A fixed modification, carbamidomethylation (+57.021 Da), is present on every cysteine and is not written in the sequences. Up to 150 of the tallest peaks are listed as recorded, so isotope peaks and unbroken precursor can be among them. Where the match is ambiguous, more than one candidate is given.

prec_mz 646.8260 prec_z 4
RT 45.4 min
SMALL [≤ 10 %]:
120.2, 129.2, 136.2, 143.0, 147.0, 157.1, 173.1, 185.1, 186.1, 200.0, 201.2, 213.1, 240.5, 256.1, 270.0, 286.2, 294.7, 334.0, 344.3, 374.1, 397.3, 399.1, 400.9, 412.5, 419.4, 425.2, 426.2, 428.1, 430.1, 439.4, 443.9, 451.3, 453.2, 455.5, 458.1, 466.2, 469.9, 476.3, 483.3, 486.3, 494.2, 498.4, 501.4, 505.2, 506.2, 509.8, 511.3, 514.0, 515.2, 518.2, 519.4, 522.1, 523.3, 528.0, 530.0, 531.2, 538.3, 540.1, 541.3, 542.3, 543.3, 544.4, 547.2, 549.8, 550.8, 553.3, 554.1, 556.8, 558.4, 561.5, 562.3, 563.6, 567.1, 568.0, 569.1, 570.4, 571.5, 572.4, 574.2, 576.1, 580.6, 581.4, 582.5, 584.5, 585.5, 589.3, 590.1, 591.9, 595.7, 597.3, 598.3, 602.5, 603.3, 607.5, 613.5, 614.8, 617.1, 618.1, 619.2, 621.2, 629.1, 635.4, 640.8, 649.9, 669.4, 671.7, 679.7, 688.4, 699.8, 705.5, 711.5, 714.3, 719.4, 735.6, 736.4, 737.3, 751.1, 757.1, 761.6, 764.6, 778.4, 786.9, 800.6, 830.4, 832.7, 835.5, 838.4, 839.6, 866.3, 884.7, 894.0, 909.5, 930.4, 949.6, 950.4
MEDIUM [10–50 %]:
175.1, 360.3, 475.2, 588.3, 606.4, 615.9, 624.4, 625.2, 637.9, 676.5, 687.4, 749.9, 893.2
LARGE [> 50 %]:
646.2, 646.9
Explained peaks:
mz,ion
136.2,imm. Y
157.1,y1-18
175.1,y1
185.1,b2-18
360.3,y3
425.2,a4
453.2,b4
475.2,y4
476.3,y4 M+1
570.4,y5-18
588.3,y5
589.3,y5 M+1
606.4,b11^2
649.9,b12^2
669.4,y6-18
676.5,b13-18^2
687.4,y6
688.4,y6 M+1
749.9,b14^2
778.4,b15^2
800.6,y7
835.5,b16^2
893.2,b17^2
949.6,b18^2
Suggested sequence: DSIHGRYPGEVSAEGNDIVIDGKR (almost certain)
Modifications: none; Monoisotopic mass: 2583.2677 Da; Explained intensity: 25%; Bond coverage: 12 of 23; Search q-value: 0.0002; Protein: Glyceraldehyde-3-phosphate dehydrogenase (gapA, A0A147J2A9); Residues whose order the peaks leave open: D1-H4, G5-V11, A13-E14, G22-K23

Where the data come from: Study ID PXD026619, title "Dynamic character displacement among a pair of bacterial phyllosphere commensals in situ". Organisms in this study: Rhizobium sp. Leaf68 and Sphingomonas sp. Leaf257. The sample was digested using trypsin. Instrument: Orbitrap Fusion (fragmentation by HCD). Fragment masses are of low resolution, good to about 0.5 m/z.